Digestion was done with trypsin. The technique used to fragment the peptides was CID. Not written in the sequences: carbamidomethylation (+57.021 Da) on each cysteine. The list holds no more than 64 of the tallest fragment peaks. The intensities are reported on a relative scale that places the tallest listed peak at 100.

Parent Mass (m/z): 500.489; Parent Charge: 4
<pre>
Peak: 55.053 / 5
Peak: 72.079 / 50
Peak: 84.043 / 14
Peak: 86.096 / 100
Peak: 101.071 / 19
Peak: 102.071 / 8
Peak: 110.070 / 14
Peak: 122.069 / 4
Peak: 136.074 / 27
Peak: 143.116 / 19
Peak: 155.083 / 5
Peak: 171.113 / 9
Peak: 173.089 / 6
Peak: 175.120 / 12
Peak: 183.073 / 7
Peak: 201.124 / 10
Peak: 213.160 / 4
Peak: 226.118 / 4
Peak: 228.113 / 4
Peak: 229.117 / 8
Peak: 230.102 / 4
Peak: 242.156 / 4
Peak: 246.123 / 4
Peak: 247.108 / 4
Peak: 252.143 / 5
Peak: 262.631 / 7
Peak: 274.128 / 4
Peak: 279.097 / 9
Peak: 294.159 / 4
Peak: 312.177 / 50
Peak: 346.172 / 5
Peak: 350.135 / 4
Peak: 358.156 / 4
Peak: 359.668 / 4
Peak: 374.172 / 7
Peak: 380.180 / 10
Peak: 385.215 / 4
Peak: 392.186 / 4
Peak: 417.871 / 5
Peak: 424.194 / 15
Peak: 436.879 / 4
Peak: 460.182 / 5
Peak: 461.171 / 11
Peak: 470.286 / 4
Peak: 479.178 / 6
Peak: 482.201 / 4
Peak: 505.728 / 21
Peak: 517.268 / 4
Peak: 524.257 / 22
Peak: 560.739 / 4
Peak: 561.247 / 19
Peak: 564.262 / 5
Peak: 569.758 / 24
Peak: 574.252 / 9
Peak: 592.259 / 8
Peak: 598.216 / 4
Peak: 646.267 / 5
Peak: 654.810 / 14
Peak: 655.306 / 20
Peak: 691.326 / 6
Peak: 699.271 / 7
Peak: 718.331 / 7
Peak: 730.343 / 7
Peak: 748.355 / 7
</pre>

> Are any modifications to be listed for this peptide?
No, none.

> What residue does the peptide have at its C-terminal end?
Arginine (R).

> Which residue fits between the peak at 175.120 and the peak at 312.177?
It works out to 137.057, which fits histidine (H) (residue mass 137.059).

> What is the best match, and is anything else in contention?
EAYDLVGIQYEGHPDHR (firm, 99%)

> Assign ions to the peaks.
Imm-V: 72.079
Imm-E-18: 84.043
Imm-L/I: 86.096
Imm-Q: 101.071
Imm-H: 110.070
Imm-Y: 136.074
int GI: 171.113
a2: 173.089
y1: 175.120
b2-18: 183.073
int DL-28: 201.124
int LV: 213.160
int DL: 229.117
y4^2: 262.631
int YD: 279.097
y2: 312.177
int AYD: 350.135
y6^2: 359.668
y9^3: 380.180
y10^3: 417.871
y7^2: 424.194
y11^3: 436.879
b4-18: 461.171
b4: 479.178
y8^2: 505.728
y4: 524.257
y9-18^2: 560.739
y9-17^2: 561.247
y9^2: 569.758
b5-18: 574.252
b5: 592.259
y11^2: 654.810
y11^2+i: 655.306
b6: 691.326
y6: 718.331
b7-18: 730.343
b7: 748.355

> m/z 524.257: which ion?
Ion y4 is the peak at m/z 524.257: the last 4 residues (PDHR), charge 1+.

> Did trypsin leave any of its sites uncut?
Missed sites: 0.

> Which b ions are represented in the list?
b4, b5, b6 and b7.

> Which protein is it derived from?
NADH dehydrogenase, subunit CD (Ubiquinone) (nuoCD, I3R386), residues 124 to 140.